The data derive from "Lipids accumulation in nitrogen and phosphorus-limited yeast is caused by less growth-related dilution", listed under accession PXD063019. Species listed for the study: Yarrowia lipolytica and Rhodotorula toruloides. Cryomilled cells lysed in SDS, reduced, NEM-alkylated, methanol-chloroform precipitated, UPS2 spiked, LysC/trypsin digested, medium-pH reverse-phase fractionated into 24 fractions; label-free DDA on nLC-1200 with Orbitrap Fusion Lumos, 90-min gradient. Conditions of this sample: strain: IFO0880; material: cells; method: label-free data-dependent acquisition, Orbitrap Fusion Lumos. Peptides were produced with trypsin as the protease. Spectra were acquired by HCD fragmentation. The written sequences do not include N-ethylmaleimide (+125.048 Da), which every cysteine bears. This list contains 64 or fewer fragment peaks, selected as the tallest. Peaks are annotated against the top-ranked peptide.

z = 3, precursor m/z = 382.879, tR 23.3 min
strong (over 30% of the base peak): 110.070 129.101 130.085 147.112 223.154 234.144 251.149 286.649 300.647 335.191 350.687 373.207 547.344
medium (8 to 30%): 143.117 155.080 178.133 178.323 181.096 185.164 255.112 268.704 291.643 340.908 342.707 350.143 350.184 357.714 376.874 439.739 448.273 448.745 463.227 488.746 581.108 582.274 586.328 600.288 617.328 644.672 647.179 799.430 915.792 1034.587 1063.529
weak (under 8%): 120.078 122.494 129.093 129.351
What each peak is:
147.11 y1
234.14 y2
335.19 y3
448.27 y4
547.34 y5
342.71 y6++
799.43 y7
448.75 y8++
251.15 b2
463.23 b4
600.29 b5
300.65 b5++
350.18 b6++
129.10 y1-H2O
130.09 y1-NH3
439.74 y8-H2O++
582.27 b5-H2O
291.64 b5-H2O++
223.15 a2
376.87 precursor-H2O+++
350.14 int(PN[Deamidated]H)
110.07 Imm-H
Assignment: HIPN[Deamidated]HVITSK [99%]
Chemical formula: C51H83N15O15
Calculated monoisotopic mass: 1145.6193 Da
Matched intensity: 65%
Cleavages seen: 8 of 9
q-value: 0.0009